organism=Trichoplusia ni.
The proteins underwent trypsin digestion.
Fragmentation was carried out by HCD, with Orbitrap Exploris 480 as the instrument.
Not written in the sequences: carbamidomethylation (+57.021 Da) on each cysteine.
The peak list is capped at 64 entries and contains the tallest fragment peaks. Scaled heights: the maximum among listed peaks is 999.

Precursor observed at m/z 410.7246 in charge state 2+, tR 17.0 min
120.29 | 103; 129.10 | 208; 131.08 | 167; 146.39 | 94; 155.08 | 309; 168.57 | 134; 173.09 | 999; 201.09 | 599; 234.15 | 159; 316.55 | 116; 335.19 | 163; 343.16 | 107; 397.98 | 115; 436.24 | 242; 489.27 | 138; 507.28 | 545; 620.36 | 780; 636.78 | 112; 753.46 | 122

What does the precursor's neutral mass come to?
Evaluating 2 × (m/z − 1.00728) gives 819.435 Da.

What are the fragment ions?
{"a2+": 173.09, "y6+": 620.36, "b2+": 201.09, "y5+": 507.28, "y4+": 436.24, "y1-H2O+": 129.10, "y3+": 335.19, "y2+": 234.15, "y5-H2O+": 489.27}

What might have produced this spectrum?
AELATTSK
Chance of being right: 0.99
Not ruled out: none

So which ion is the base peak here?
m/z 173.09, ion a2+, the first 2 residues (AE), charge 1+, minus CO.

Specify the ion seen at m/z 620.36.
The ion y6+ accounts for m/z 620.36: the last 6 residues (LATTSK), charge 1+.

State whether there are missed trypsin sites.
No site was missed.

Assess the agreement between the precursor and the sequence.
Error in ppm: +1.0 (calculated m/z 410.7242).